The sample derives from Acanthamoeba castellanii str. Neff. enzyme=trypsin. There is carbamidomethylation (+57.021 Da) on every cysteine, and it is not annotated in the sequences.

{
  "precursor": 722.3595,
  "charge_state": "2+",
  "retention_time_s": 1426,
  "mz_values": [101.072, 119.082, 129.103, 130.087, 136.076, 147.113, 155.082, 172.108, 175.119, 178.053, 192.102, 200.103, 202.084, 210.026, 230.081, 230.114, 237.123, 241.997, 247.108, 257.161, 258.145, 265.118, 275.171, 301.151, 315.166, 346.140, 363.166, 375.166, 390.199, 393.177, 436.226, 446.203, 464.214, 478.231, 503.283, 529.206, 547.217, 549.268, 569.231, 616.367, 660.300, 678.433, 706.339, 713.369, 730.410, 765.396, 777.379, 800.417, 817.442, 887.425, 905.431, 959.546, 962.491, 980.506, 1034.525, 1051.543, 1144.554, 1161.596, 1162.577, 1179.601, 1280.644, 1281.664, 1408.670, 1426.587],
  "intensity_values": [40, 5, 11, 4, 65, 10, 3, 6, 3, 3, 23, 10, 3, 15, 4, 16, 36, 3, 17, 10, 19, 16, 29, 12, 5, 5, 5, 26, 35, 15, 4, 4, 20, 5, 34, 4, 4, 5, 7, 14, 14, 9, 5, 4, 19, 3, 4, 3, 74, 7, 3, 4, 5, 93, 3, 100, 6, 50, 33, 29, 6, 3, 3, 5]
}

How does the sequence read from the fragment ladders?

With a charge of 2+, the precursor at m/z 722.3595 amounts to 1442.704 Da as a neutral molecule.

y series from the C-terminal end, starting value H2O + H+ (19.018):
y1 147.113: +128.095 = K
y2 275.171: +128.058 = Q
y3 390.199: +115.028 = D
y4 503.283: +113.084 = L/I
y5 616.367: +113.084 = L/I
y6 730.410: +114.043 = N
y7 817.442: +87.032 = S
y8 980.506: +163.064 = Y
y9 1051.543: +71.037 = A
y10 1179.601: +128.058 = Q
y11 1280.644: +101.043 = T
Gap from the last y ion to MH+: 163.07 = Y

b series (read from the N-terminus; start 1.007, a proton):
b2 265.118: +264.111 = possibly T + Y (order not shown)
b3 393.177: +128.059 = Q
b4 464.214: +71.037 = A

The matching peptide is YTQAYSNILDQK; 1442.704 Da is its calculated mass. The masses do not tell L from I, so that choice is not read from the ladders.

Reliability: confident, 99%
Assignments: 1051.543 = y9, 980.506 = y8, 817.442 = y7, 136.076 = immonium Y, 1161.596 = y10-H2O, 101.072 = immonium Q, 237.123 = a2, 390.199 = y3, 503.283 = y4, 1162.577 = y10-NH3, 1179.601 = y10, 275.171 = y2, 375.166 = b3-H2O, 464.214 = b4, 730.410 = y6, 258.145 = y2-NH3, 247.108 = b2-H2O, 265.118 = b2, 230.114 = int. TQ, 393.177 = b3, 616.367 = y5, 301.151 = int. TQA, 129.103 = y1-H2O, 257.161 = y2-H2O, 147.113 = y1, 200.103 = int. QA, 1280.644 = y11, 172.108 = int. QA-CO, 478.231 = int. YSNI, 363.166 = int. QAY, 962.491 = y8-H2O, 315.166 = int. SNI, 446.203 = b4-H2O, 130.087 = y1-NH3, 202.084 = int. SN, 800.417 = y7-NH3, 1034.525 = y9-NH3